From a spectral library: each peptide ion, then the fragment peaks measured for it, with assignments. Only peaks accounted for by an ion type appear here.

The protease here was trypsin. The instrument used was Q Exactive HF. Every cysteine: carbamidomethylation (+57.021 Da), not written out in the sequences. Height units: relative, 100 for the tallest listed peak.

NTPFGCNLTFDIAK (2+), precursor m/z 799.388
120.081,54 [F immonium]
129.102,60 [y1-H2O]
130.086,36 [y1-NH3]
147.113,75 [y1]
188.103,77 [a2]
200.139,16 [y2-H2O]
201.123,28 [y2-NH3]
216.098,36 [b2]
218.151,68 [y2]
285.155,100 [a3]
300.154,21 [DIA internal]
302.149,25 [PFG internal]
331.233,30 [y3]
364.150,22 [TFD internal]
446.259,27 [y4]
462.183,16 [PFGC internal]
593.332,30 [y5]
689.306,29 [PFGCNL internal]
691.843,31 [y12++]
694.377,54 [y6]
807.461,25 [y7]
921.515,28 [y8]
1081.535,17 [y9]
1138.553,86 [y10]
1285.621,45 [y11]
1382.673,37 [y12]
Match confidence: 99%

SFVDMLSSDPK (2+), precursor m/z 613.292
86.097,56 [L/I immonium]
101.108,2 [K immonium]
104.053,7 [M immonium]
120.081,22 [F immonium]
129.102,16 [y1-H2O]
130.086,7 [y1-NH3]
147.113,15 [y1]
173.128,5 [LS-CO internal]
183.113,3 [LS-H2O internal]
201.123,7 [LS internal]
207.113,100 [a2]
215.102,4 [VD internal]
217.136,3 [ML-CO internal]
226.155,11 [y2-H2O]
235.107,44 [b2]
244.165,73 [y2]
245.130,3 [ML internal]
247.074,7 [DM internal]
334.177,3 [b3]
346.142,5 [VDM internal]
359.192,3 [y3]
360.159,5 [DML internal]
362.173,3 [FVD internal]
403.183,3 [LSSD internal]
446.223,3 [y4]
449.202,4 [b4]
533.256,12 [y5]
646.342,8 [y6]
777.379,6 [y7]
892.406,16 [y8]
991.476,8 [y9]
Match confidence: 99%

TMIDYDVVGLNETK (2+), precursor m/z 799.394
129.102,18 [y1-H2O]
130.086,11 [y1-NH3]
136.076,100 [Y immonium]
147.113,17 [y1]
157.097,45 [VG internal]
171.112,4 [GL internal]
201.123,10 [ID-CO internal]
205.100,59 [a2]
229.118,9 [ID internal]
233.095,42 [b2]
244.091,8 [NE internal]
248.160,12 [y2]
251.101,6 [DY-CO internal]
279.097,6 [DY internal]
359.192,5 [y3-H2O]
360.156,5 [MID internal]
392.184,6 [IDY internal]
394.124,9 [DYD internal]
461.201,5 [b4]
474.217,4 [y4-NH3]
491.245,15 [y4]
493.190,8 [DYDV internal]
507.204,5 [IDYD internal]
661.351,31 [y6]
760.419,20 [y7]
859.494,9 [y8]
974.513,9 [y9]
1137.579,9 [y10]
1252.598,10 [y11]
1365.690,6 [y12]
Match confidence: 99%

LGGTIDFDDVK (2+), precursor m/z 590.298
84.081,7 [K-NH3 immonium]
86.097,100 [L/I immonium]
120.081,9 [F immonium]
129.102,12 [y1-H2O]
130.086,8 [y1-NH3]
131.081,4 [GT-CO internal]
143.118,9 [a2]
147.112,16 [y1]
159.076,4 [GT internal]
171.113,19 [b2]
187.144,5 [TI-CO internal]
197.128,3 [TI-H2O internal]
198.087,3 [GGT-H2O internal]
201.123,3 [ID-CO internal]
215.138,4 [TI internal]
216.097,5 [GGT internal]
228.134,7 [b3]
229.116,3 [ID internal]
235.107,8 [DF-CO internal]
246.181,18 [y2]
263.103,5 [DF internal]
301.185,3 [a4]
311.171,11 [b4-H2O]
329.181,5 [b4]
361.206,7 [y3]
378.129,7 [DFD internal]
476.234,6 [y4]
493.155,8 [DFDD internal]
623.302,11 [y5]
738.329,17 [y6]
851.415,8 [y7]
952.464,2 [y8]
1009.488,4 [y9]
1048.495,2 [y10-H2O]
1066.507,8 [y10]
Match confidence: 99%

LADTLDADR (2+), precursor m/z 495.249
74.061,5 [T immonium]
86.097,100 [L/I immonium]
88.040,2 [D immonium]
112.087,1 [R-NH3 immonium]
157.133,29 [a2]
158.092,2 [y1-NH3]
159.076,3 [AD-CO internal]
175.119,19 [y1]
185.128,13 [b2]
187.071,2 [AD internal]
187.144,4 [TL-CO internal]
189.087,3 [DT-CO internal]
197.129,2 [TL-H2O internal]
215.139,4 [TL internal]
217.081,3 [DT internal]
270.108,1 [ADT-H2O internal]
273.120,2 [y2-NH3]
288.117,2 [ADT internal]
300.154,4 [b3]
361.183,13 [y3]
383.192,2 [b4-H2O]
394.183,1 [y7-H2O++]
476.209,10 [y4]
589.292,7 [y5]
690.340,12 [y6]
787.362,2 [y7-H2O]
805.367,14 [y7]
858.394,1 [y8-H2O]
876.401,7 [y8]
Match confidence: 99%